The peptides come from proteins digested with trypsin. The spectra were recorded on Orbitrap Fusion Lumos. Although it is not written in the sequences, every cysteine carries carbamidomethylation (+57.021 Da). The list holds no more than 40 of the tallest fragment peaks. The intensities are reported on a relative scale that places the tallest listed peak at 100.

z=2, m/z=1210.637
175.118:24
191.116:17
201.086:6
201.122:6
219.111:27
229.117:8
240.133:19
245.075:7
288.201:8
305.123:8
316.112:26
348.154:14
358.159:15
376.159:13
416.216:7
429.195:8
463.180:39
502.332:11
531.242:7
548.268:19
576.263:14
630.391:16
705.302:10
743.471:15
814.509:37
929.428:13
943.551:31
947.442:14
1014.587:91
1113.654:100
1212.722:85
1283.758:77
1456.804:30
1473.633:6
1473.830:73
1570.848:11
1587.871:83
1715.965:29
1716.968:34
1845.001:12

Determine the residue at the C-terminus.
Arginine [R].

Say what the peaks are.
y1 +R 175.118, y2 +L 288.201, y4 +TI 502.332, y5 +Q 630.391, y6 +I 743.471, y7 +A 814.509, y8 +E 943.551, y9 +A 1014.587, y10 +V 1113.654, y11 +V 1212.722, y12 +A 1283.758, y13 +W[Trp->Kynurenin] 1473.830, y14 +N 1587.871, y15 +K 1715.965, y16 +E 1845.001, b2 +FA 219.111, b3 +E 348.154, b4 +D 463.180, b5 +L 576.263, b6 +E 705.302, b8 +KN 947.442, y13-NH3 1456.804, y14-NH3 1570.848, b8-H2O 929.428, a2 191.116, a5 548.268, int(AE) 201.086, int(DL-CO) 201.122, int(DL) 229.117, int(ED) 245.075, int(NW[Trp->Kynurenin]) 305.123, int(AED) 316.112, int(EDL) 358.159, int(NW[Trp->Kynurenin]A) 376.159, int(AEDL) 429.195, y15 iso1 1716.968

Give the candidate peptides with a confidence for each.
FAEDLEKNW[Trp->Kynurenin]AVVAEAIQTILR
Estimated probability: 0.90
Competing matches: none close

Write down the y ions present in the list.
y1, y2, y4, y5, y6, y7, y8, y9, y10, y11, y12, y13, y14, y15 and y16.

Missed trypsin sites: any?
It contains 1, located after K7.

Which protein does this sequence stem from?
Adenylosuccinate lyase (Fjoh_5015, A5F9V7), residues 374 to 394.

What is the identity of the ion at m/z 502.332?
m/z 502.332 corresponds to y4, i.e. the last 4 residues (TILR), charge 1+.